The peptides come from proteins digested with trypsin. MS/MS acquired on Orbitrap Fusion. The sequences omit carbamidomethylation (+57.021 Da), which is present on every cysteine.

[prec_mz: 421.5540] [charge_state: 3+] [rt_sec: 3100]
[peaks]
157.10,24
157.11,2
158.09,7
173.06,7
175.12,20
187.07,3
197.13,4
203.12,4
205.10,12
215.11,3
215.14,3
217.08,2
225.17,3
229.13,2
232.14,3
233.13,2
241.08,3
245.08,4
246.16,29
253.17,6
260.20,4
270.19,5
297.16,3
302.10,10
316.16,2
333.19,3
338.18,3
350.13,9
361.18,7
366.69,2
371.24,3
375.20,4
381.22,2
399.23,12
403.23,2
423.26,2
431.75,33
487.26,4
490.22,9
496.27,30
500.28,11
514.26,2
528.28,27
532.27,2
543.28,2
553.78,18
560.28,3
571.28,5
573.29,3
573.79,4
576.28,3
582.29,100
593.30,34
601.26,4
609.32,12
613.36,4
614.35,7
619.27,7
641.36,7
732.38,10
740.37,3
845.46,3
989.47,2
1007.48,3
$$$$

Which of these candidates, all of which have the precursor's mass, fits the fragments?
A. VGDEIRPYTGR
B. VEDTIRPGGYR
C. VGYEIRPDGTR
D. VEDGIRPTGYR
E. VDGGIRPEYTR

It's A: VGDEIRPYTGR.

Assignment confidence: 99%
Marked peaks: 175.12: y1 | 232.14: y2 | 333.19: y3 | 593.30: y5 | 297.16: y5++ | 375.20: y6++ | 431.75: y7++ | 496.27: y8++ | 553.78: y9++ | 582.29: y10++ | 157.10: b2 | 157.11: y1-H2O | 158.09: y1-NH3 | 215.11: y2-NH3 | 316.16: y3-NH3 | 576.28: y5-NH3 | 732.38: y6-NH3 | 366.69: y6-NH3++ | 845.46: y7-NH3 | 487.26: y8-H2O++ | 573.29: y10-H2O++ | 573.79: y10-NH3++ | 173.06: int. GD | 217.08: int. DE-CO | 245.08: int. DE | 302.10: int. GDE | 514.26: int. DEIR
Another precursor seems to contribute: RLEELEEDAR [z=3] - 246.16: y2 | 270.19: b2 | 361.18: y3 | 399.23: b3 | 490.22: y4 | 528.28: b4 | 619.27: y5 | 641.36: b5